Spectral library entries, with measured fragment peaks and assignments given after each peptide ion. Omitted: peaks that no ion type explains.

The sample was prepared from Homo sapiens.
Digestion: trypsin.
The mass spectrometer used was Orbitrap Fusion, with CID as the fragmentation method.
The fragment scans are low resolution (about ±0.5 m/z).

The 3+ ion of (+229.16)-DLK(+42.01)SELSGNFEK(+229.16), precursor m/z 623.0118
376.5 (rel. int. 335) = y1
455.7 (rel. int. 40) = y6²⁺
479.5 (rel. int. 228) = b6²⁺
487.3 (rel. int. 38) = y2-H2O
505.4 (rel. int. 486) = y2
506.4 (rel. int. 109) = y2 13C
523.0 (rel. int. 325) = b7²⁺
542.4 (rel. int. 104) = b8-H2O²⁺
577.0 (rel. int. 44) = y8²⁺
608.8 (rel. int. 89) = b9²⁺
611.4 (rel. int. 424) = y9-H2O²⁺ or b3-NH3
628.3 (rel. int. 68) = b3
652.4 (rel. int. 137) = y3
653.6 (rel. int. 52) = y3 13C
673.3 (rel. int. 129) = b10-NH3²⁺ or b10-H2O²⁺
682.2 (rel. int. 999) = b10²⁺
766.3 (rel. int. 46) = y4
806.4 (rel. int. 80) = y5-NH3
807.5 (rel. int. 39) = y5-NH3 13C
823.4 (rel. int. 66) = y5
824.5 (rel. int. 32) = y5 13C
844.4 (rel. int. 130) = b5
845.5 (rel. int. 41) = b5 13C
957.5 (rel. int. 94) = b6
958.6 (rel. int. 40) = b6 13C
How sure: 0.99